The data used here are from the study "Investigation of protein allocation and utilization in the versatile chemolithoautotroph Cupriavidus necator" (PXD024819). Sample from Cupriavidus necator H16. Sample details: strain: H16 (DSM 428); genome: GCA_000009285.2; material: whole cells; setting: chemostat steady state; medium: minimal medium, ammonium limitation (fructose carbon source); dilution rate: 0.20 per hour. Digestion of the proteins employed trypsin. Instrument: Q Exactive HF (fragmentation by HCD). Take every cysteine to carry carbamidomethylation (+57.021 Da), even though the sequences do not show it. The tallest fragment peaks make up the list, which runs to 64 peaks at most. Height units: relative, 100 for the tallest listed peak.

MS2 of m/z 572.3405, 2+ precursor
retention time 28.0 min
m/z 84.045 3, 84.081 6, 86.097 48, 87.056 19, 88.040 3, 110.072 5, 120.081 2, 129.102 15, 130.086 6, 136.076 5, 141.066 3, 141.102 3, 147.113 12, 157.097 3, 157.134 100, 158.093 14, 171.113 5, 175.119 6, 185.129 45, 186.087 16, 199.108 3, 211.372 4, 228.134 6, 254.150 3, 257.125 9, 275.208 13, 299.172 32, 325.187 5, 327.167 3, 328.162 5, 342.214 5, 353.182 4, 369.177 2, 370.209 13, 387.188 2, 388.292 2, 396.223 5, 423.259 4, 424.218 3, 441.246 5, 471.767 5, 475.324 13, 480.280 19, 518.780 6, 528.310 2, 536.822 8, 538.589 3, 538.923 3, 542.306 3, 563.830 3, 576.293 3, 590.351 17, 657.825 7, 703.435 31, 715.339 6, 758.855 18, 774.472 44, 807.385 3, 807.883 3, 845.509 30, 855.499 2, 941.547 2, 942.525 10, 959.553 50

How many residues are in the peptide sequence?
Residue count: 11.

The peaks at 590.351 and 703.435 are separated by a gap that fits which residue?
The separation is 113.084, consistent with leucine or isoleucine (L/I) at residue mass 113.084.

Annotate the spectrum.
mz,ion
84.081,imm(K-NH3)
86.097,imm(L/I)
87.056,imm(N)
88.040,imm(D)
129.102,y1-H2O
130.086,y1-NH3
147.113,y1
157.134,a2
158.093,internal NA-CO
185.129,b2
186.087,internal NA
228.134,internal LN
257.125,internal NAA
275.208,y2
299.172,b3
342.214,a4
353.182,b4-NH3
370.209,b4
387.188,internal ALDS
388.292,y3
423.259,y8^2
424.218,b5-NH3
441.246,b5
471.767,y9-NH3^2
475.324,y4
480.280,y9^2
528.310,y10-NH3^2
536.822,y10^2
563.830,p-NH3^2
590.351,y5
703.435,y6
774.472,y7
845.509,y8
941.547,y9-H2O
942.525,y9-NH3
959.553,y9

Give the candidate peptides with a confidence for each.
{"ALNAALDSIKK": "99%"}